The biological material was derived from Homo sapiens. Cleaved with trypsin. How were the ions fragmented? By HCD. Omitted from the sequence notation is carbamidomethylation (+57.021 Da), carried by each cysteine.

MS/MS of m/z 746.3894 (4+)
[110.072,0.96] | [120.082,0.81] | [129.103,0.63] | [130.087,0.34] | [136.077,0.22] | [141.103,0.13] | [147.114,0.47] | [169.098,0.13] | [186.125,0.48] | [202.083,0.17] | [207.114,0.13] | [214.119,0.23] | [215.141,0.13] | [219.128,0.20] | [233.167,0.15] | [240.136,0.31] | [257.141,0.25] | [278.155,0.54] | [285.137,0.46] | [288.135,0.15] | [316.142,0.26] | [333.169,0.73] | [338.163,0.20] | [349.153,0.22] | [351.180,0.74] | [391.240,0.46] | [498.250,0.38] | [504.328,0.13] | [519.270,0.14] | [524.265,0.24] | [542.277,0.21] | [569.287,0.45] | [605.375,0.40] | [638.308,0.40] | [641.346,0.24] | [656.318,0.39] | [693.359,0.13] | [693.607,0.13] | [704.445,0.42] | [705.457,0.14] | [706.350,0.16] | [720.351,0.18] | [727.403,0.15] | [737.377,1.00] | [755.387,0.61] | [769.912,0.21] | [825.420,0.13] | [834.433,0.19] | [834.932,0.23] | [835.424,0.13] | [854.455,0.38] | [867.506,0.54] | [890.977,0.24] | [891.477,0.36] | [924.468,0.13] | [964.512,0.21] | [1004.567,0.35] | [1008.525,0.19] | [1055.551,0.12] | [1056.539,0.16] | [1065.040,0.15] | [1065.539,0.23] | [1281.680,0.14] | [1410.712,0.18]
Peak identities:
m/z 147.114: y1
m/z 278.155: y2
m/z 391.240: y3
m/z 504.328: y4
m/z 605.375: y5
m/z 704.445: y6
m/z 867.506: y7
m/z 1004.567: y8
m/z 1281.680: y10
m/z 641.346: y10(2+)
m/z 1410.712: y11
m/z 769.912: y12(2+)
m/z 834.433: y13(2+)
m/z 890.977: y14(2+)
m/z 964.512: y15(2+)
m/z 1065.040: y17(2+)
m/z 214.119: b2
m/z 351.180: b3
m/z 498.250: b4
m/z 569.287: b5
m/z 656.318: b6
m/z 755.387: b7
m/z 854.455: b8
m/z 129.103: y1-H2O
m/z 130.087: y1-NH3
m/z 825.420: y13-H2O(2+)
m/z 1056.539: y17-NH3(2+)
m/z 333.169: b3-H2O
m/z 638.308: b6-H2O
m/z 737.377: b7-H2O
m/z 519.270: b10-H2O(2+)
m/z 186.125: a2
m/z 202.083: int NS
m/z 215.141: int TI
m/z 257.141: int HF-CO
m/z 285.137: int HF
m/z 349.153: int NSF
m/z 110.072: imm. H
m/z 120.082: imm. F
m/z 136.077: imm. Y
m/z 834.932: y13(2+) 13C
m/z 891.477: y14(2+) 13C
m/z 1065.539: y17(2+) 13C
Putative IDs:
1) NVHFASVVNSFIEKENYHYVTILMK (confidence 0.99)
Elemental formula: C138H208N34O38S | Precursor error: +5.9 ppm